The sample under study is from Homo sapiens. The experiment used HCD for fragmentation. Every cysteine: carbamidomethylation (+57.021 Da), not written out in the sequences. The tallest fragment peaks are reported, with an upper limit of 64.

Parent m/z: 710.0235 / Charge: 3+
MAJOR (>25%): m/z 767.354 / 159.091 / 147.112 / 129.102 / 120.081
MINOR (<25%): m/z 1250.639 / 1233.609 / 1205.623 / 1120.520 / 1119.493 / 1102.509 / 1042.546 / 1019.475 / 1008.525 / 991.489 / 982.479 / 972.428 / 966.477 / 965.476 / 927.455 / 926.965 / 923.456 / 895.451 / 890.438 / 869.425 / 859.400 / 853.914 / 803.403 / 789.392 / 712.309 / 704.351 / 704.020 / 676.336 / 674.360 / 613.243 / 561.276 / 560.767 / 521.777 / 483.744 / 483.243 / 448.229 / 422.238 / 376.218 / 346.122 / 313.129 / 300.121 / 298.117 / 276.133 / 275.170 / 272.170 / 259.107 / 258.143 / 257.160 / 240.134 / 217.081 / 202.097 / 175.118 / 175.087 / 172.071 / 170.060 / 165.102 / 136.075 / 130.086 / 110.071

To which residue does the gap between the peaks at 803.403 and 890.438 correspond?
The spacing comes out at 87.035. That corresponds to serine (S), residue mass 87.032.

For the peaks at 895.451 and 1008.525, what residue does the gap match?
Gap 113.074: leucine or isoleucine (L/I), residue mass 113.084.

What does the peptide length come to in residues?
It has 17 residues.

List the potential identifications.
* RFQELESETLKSEEFQK, probability 0.99

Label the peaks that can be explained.
y1 147.112
y2 275.170
y3 422.238
y6 767.354
y7 895.451
y7 2+ 448.229
y8 1008.525
b4 561.276
b5 674.360
b6 803.403
b7 890.438
b8 1019.475
b9 1120.520
b9 2+ 560.767
b10 1233.609
b13 2+ 789.392
b14 2+ 853.914
b15 2+ 927.455
y1-H2O 129.102
y1-NH3 130.086
y2-H2O 257.160
y2-NH3 258.143
b9-H2O 1102.509
b16-H2O 2+ 982.479
parent-H2O 3+ 704.020
parent-NH3 3+ 704.351
internal ES 217.081
internal FQ 276.133
internal ESE 346.122
Imm-F 120.081

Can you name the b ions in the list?
b4, b5, b6, b7, b8, b9, b10, b13, b14 and b15.

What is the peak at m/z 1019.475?
m/z 1019.475 is assigned as b8, that is, the first 8 residues (RFQELESE), charge 1+.